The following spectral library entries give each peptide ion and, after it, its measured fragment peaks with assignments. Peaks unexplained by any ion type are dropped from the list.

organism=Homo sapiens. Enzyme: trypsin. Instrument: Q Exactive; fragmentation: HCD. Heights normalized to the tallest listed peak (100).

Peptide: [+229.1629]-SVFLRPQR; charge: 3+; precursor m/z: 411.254
120.081[47] "immonium F"
158.092[3] "y1-NH3"
175.119[23] "y1"
200.619[5] "y3²⁺"
230.170[100] "cleaved tag"
286.151[2] "y2-NH3"
289.207[2] "a1"
303.177[6] "y2"
317.202[17] "b1"
383.203[8] "y3-NH3"
388.275[9] "a2"
400.231[29] "y3"
416.271[32] "b2"
416.765[3] "b5²⁺"
535.343[8] "a3"
539.308[8] "y4-NH3"
563.339[25] "b3"
652.388[14] "y5-NH3"
676.426[5] "b4"
799.457[9] "y6-NH3"
Chance of being right: 0.99